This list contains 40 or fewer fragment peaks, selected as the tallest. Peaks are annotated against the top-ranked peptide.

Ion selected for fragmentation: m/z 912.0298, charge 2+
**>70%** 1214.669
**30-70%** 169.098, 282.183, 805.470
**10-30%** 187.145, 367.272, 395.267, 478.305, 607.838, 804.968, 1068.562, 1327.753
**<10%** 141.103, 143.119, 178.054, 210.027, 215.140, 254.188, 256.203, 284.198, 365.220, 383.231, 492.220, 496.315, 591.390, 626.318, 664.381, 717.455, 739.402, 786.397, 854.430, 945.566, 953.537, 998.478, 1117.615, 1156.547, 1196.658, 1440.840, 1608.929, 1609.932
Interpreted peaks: [(717.455, "y6"), (945.566, "y8 +VE"), (1117.615, "y10 +GD"), (1214.669, "y11 +P"), (607.838, "y11++"), (1327.753, "y12 +L"), (664.381, "y12++"), (1440.840, "y13 +I"), (1608.929, "y15 +PA"), (804.968, "y15++"), (215.140, "b2 +TI"), (383.231, "b4 +PA"), (496.315, "b5 +I"), (1196.658, "y11-H2O"), (365.220, "b4-H2O"), (478.305, "b5-H2O"), (591.390, "b6-H2O"), (187.145, "a2"), (284.198, "a3"), (141.103, "PA-CO internal"), (169.098, "PA internal"), (282.183, "IPA internal"), (395.267, "IPAI internal"), (626.318, "PGDVEK internal"), (805.470, "y15++ isotope"), (1609.932, "y15 isotope")]
Interpretation: TIPAILPGDVEKIDTIK - very likely
Elemental formula: C83H143N19O26; Calculated monoisotopic mass: 1822.0452 Da; Precursor error: -0.1 ppm; Intensity explained: 83%; Cleavages seen: 7 of 16; From protein: Putative phosphoglucomutase (pgm, A0A6G7GY81); Species: Kuenenia stuttgartiensis; Order not fixed by the main ion series: T1-I2, P3-A4, G8-D9, V10-E11, K12-K17

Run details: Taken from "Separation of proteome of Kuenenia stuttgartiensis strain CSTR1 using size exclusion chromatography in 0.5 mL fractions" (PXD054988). Taxon: Candidatus Kuenenia stuttgartensis. Recorded for this sample: run type: fraction series; strain: CSTR1; material: cell extract; extract: size exclusion fraction F18 (0.5 mL); fraction: F18. Cleaved with trypsin. Instrument and fragmentation method: Orbitrap Fusion, HCD.